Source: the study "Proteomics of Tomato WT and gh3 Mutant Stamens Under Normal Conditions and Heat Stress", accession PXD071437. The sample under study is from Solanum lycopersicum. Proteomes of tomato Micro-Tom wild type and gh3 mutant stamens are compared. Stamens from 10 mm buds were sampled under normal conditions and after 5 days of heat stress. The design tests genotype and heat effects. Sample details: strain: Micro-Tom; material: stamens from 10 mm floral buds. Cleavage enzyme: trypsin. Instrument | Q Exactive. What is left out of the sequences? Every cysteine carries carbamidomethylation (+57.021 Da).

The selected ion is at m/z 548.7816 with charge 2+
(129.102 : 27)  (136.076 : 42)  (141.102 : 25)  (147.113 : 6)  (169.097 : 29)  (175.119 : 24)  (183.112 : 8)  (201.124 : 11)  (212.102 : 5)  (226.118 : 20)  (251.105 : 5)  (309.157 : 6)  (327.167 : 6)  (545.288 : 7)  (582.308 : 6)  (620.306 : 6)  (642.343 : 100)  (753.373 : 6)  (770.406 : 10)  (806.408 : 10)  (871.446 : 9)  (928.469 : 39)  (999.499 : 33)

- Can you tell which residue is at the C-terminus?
  It is arginine (R).

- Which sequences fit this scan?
  PAGTQPPLCR (confidence 0.99)

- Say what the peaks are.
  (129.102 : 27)[none]  (136.076 : 42)[none]  (141.102 : 25)[a2]  (147.113 : 6)[none]  (169.097 : 29)[b2]  (175.119 : 24)[y1]  (183.112 : 8)[none]  (201.124 : 11)[none]  (212.102 : 5)[none]  (226.118 : 20)[b3]  (251.105 : 5)[none]  (309.157 : 6)[b4-18]  (327.167 : 6)[b4]  (545.288 : 7)[y4]  (582.308 : 6)[none]  (620.306 : 6)[none]  (642.343 : 100)[y5]  (753.373 : 6)[y6-17]  (770.406 : 10)[y6]  (806.408 : 10)[none]  (871.446 : 9)[y7]  (928.469 : 39)[y8]  (999.499 : 33)[y9]

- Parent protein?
  Methyltransferase (LOC104649397, A0A3Q7I7C2), residues 371 to 380.